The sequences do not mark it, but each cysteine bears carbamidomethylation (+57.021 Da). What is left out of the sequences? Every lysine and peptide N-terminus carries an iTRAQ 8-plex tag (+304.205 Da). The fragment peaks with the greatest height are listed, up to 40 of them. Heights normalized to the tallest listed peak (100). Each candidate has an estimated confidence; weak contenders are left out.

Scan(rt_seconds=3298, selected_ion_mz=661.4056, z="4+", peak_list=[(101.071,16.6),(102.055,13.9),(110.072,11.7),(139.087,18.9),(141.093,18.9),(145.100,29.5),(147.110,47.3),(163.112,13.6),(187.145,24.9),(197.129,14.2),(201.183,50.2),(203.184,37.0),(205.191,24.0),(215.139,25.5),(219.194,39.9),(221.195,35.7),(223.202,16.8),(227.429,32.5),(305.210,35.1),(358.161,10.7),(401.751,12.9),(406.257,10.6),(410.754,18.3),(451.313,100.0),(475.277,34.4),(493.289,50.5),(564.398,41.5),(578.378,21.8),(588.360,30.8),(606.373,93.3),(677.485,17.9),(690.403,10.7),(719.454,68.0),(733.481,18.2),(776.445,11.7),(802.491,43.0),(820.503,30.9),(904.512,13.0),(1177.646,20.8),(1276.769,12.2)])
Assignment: TSLLTLEDVKQELIK
Posterior probability: 0.99
Molecular formula: C98[13C]21H208N27[15N]3O35 | Theoretical neutral mass: 2641.6034 Da | Share of listed intensity explained: 61% | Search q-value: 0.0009 | Residues whose order the peaks leave open: L6-D8, V9-E12
Annotation: imm. Q (101.071), imm. E (102.055), LT-H2O internal (197.129), LT internal (215.139), intact tag (305.210), LED internal (358.161), b1 (406.257), y1 (451.313), b2-H2O (475.277), b2 (493.289), y2 (564.398), a3 (578.378), b3-H2O (588.360), b3 (606.373), y3 (677.485), KQE internal (690.403), b4 (719.454), y7²⁺ (733.481), EDVK internal (776.445), b5-H2O (802.491), b5 (820.503), b8 (1177.646)

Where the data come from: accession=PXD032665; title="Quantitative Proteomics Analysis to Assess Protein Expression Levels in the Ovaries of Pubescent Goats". organism=Capra hircus. Recorded for this sample: strain: Anhui white goat; material: ovary; itraq mix: prepubertal and pubertal ovaries. Protein digestion was performed with trypsin. Spectra from Q Exactive HF.